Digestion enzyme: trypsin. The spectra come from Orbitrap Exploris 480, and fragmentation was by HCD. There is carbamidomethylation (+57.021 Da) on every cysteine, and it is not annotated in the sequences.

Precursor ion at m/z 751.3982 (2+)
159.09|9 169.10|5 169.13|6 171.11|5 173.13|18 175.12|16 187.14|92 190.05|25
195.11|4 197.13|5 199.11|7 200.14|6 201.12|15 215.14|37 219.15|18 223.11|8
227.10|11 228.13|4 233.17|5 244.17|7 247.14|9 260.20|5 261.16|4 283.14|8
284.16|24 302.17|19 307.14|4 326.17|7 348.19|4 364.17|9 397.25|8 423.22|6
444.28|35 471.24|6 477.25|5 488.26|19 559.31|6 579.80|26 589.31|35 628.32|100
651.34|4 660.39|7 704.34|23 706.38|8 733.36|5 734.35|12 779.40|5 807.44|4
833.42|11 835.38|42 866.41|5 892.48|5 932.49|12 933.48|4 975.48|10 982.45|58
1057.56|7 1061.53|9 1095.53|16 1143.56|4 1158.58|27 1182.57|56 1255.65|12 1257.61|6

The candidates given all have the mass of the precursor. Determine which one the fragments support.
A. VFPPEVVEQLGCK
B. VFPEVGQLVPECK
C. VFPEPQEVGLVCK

Answer: A
The number of matched b and y ions is 12 for A, 6 for B and 7 for C.

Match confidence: highly likely
Assigned peaks:
219.15  a2+
247.14  b2+
307.14  y2+
326.17  int PEV
364.17  y3+
477.25  y4+
579.80  y10++
628.32  y11++
651.34  int PPEVVE
734.35  y6+
833.42  y7+
932.49  y8+
1061.53  y9+
1158.58  y10+
1255.65  y11+